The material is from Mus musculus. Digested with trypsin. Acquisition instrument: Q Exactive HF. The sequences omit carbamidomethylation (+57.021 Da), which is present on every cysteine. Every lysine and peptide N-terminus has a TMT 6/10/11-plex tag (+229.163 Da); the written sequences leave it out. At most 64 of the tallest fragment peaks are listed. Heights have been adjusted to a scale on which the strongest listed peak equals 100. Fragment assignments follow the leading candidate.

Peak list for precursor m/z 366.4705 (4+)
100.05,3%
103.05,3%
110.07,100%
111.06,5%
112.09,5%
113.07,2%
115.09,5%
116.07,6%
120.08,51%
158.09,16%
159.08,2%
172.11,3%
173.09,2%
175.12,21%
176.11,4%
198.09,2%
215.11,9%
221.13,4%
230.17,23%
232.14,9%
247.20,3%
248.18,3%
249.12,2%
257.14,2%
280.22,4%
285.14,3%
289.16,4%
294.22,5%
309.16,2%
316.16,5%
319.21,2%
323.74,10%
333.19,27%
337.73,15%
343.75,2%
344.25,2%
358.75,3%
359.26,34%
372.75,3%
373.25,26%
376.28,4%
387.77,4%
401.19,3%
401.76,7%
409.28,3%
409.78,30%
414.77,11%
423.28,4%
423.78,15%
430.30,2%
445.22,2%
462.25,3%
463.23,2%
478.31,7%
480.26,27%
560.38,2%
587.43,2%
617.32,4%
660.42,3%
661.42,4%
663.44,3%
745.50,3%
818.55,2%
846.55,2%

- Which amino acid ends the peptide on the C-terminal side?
  R = arginine.

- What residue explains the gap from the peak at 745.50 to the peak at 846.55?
  A residue mass of 101.05, that of threonine (T), matches the observed gap of 101.05.

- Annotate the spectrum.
  y_1 +R: 175.12
y_2 +G: 232.14
y_3 +T: 333.19
y_4 +F: 480.26
y_5 +H: 617.32
y_5++: 309.16
b_1 +K: 587.43
b_1++: 294.22
b_2++ +S: 337.73
b_3 +A: 745.50
b_3++: 373.25
b_4 +T: 846.55
b_4++: 423.78
y_1-NH3: 158.09
y_2-NH3: 215.11
y_3-NH3: 316.16
y_4-H2O: 462.25
y_4-NH3: 463.23
b_4-H2O++: 414.77
a_4: 818.55
SA internal: 159.08
AT internal: 173.09
FT-CO internal: 221.13
FT internal: 249.12
HF-CO internal: 257.14
HF internal: 285.14
imm H: 110.07
imm R-NH3: 112.09
imm F: 120.08
cleaved tag: 230.17

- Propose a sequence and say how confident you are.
  KSATHFTGR
Confidence: secure

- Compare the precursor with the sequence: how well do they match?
  Since the calculated m/z is 366.4687, the error works out to +4.8 ppm.